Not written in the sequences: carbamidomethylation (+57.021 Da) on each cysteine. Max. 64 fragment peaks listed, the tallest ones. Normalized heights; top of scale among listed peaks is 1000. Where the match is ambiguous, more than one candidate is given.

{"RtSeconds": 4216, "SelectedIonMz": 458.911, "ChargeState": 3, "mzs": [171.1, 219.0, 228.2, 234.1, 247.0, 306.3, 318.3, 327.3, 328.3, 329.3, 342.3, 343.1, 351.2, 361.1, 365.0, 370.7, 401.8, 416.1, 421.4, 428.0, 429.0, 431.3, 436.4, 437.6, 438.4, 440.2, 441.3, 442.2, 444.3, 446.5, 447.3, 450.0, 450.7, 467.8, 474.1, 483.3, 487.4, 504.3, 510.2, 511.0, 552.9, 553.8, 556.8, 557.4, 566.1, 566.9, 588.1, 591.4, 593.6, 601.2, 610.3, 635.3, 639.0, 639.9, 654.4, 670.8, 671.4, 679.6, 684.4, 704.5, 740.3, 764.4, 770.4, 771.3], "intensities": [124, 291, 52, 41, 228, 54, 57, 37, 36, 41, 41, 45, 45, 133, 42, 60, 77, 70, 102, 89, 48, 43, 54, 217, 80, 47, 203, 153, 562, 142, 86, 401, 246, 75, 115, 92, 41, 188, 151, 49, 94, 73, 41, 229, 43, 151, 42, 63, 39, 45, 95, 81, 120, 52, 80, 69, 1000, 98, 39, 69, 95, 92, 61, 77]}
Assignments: y3 +WK[Carbamyl]K 504.3, y4 +M 635.3, y5 +E 764.4, y10(3+) 421.4, b5 483.3, b7 +QE 740.3
Candidate sequences: {"IAQAVQEMWK[Carbamyl]K": 0.25, "LAQAVQEMWK[Carbamyl]K": 0.10, "other": 0.65}
I/L variants: identical fragment masses.
Observed mass: 1373.711 Da

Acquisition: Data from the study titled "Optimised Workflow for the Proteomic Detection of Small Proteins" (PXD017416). Material from Bacillus subtilis subsp. subtilis str. 168 was analysed. Cleavage enzyme: trypsin. Which fragmentation method? CID. The fragment scans are low resolution (about ±0.5 m/z).